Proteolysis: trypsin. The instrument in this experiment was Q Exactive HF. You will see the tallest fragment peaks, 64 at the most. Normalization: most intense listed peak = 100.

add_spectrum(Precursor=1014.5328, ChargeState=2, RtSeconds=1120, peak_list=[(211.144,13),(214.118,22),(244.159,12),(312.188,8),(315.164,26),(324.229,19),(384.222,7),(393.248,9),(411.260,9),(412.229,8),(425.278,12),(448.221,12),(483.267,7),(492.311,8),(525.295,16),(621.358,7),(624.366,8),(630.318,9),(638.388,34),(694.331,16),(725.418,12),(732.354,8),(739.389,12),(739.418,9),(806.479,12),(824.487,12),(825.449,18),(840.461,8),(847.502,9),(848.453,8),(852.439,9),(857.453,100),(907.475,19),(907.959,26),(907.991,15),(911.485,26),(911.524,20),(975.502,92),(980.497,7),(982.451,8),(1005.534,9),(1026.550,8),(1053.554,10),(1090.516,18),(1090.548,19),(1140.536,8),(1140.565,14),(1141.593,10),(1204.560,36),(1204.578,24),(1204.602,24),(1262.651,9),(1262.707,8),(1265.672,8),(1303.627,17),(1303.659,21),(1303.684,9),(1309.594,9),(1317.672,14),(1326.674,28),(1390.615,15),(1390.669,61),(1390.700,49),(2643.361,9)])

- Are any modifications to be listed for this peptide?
  Yes, the peptide carries oxidation on M17.

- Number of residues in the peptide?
  Residues: 19.

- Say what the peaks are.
  211.144 is int(PL), 214.118 is b2, 315.164 is b3, 324.229 is int(PLL), 384.222 is y4-CH4SO, 411.260 is int(VTPL), 425.278 is int(TPLL), 448.221 is y4, 525.295 is b5, 621.358 is b6-NH3, 624.366 is int(PLLSVN), 638.388 is b6, 725.418 is b7, 806.479 is b8-H2O, 824.487 is b8, 825.449 is y16-CH4SO++, 848.453 is y16-H2O++, 857.453 is y16++, 907.959 is y17++, 975.502 is y9, 1005.534 is precursor-H2O++, 1053.554 is b10, 1090.516 is y10, 1140.565 is y11-CH4SO, 1204.578 is y11, 1303.627 is y12, 1326.674 is y13-CH4SO, 1390.669 is y13

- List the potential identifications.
  NVTPLLSVNDPSLMVGM(ox)PK (good)

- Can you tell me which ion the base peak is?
  m/z 857.453 is due to y16++, that is, the last 16 residues (PLLSVNDPSLMVGMPK), charge 2+.

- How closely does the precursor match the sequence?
  Calculation gives m/z 1014.5288, hence an error of +3.9 ppm.